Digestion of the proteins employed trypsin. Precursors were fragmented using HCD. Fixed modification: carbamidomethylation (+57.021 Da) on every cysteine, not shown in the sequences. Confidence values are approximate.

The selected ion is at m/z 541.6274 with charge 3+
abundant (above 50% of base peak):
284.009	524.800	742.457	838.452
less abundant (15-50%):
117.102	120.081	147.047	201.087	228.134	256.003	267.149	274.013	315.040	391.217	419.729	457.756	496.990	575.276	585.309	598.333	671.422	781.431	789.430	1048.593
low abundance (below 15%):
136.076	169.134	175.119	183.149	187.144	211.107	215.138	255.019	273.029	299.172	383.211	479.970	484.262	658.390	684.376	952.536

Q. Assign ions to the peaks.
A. 175.12 -> y1 +R; 383.21 -> y3 +AH; 484.26 -> y4 +T; 585.31 -> y5 +T; 684.38 -> y6 +V; 781.43 -> y7 +P; 391.22 -> y7^2+; 838.45 -> y8 +G; 419.73 -> y8^2+; 1048.59 -> y10 +PL; 524.80 -> y10^2+; 598.33 -> y11^2+ +F; 228.13 -> b2 +VQ; 299.17 -> b3 +A; 575.28 -> b5 +EF; 211.11 -> b2-17; 201.09 -> internal-AE; 120.08 -> imm(F)

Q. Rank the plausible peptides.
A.
1. VQAEFPLGPVTTAHR - 0.99

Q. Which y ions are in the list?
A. y1, y3, y4, y5, y6, y7, y8, y10 and y11.

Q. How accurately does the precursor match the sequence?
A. Theoretical m/z = 541.6265, thus error = +1.7 ppm.

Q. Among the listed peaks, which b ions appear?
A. b2, b3 and b5.